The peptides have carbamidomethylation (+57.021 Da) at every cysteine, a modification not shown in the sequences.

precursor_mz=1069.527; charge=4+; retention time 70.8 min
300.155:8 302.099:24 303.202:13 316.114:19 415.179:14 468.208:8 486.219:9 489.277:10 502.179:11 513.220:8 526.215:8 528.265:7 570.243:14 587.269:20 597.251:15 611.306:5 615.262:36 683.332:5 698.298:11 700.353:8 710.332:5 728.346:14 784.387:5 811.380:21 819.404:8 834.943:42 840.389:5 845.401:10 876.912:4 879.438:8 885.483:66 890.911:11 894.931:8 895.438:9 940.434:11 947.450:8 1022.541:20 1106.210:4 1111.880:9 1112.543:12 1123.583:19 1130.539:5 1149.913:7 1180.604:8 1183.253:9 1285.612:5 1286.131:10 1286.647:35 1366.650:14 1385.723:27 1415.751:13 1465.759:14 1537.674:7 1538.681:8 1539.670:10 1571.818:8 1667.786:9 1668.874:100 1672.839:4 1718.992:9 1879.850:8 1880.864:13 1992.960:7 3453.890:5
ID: AEDEGLITIEGINGGHVHIDYNCVPSVVYTHPEVAWVGK
Estimated confidence: probable, 90%
PTMs: only the fixed ones
Formula: C191H288N50O60S
Monoisotopic mass: 4274.0743 Da
Intensity explained: 62%
Bonds covered: 14 of 38
Observed mass: 4274.079 Da
Order not shown by the fragments: A1-D3, E4-G5, T8-I9, E10-V24, S26-V27, P32-A35, V37-K39
Peak identities:
300.16: internal EGL
302.10: internal DEG
303.20: y3
316.11: b3
415.18: internal DEGL
489.28: y4
502.18: b5
587.27: a6
597.25: b6-H2O
615.26: b6
700.35: a7
710.33: b7-H2O
728.35: b7
811.38: b8-H2O
834.94: y15 2+
885.48: y8
1022.54: y9
1111.88: y30 3+
1123.58: y10
1183.25: y32 3+
1286.65: y11
1385.72: y12
1571.82: y14
1668.87: y15

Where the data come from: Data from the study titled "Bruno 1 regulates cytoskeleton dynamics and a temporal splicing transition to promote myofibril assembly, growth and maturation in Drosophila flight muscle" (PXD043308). Sampled organism(s): Drosophila melanogaster. Recorded for this sample: material: flight muscle. For digestion, trypsin was used. Fragment spectra were generated by HCD and measured on Q Exactive HF.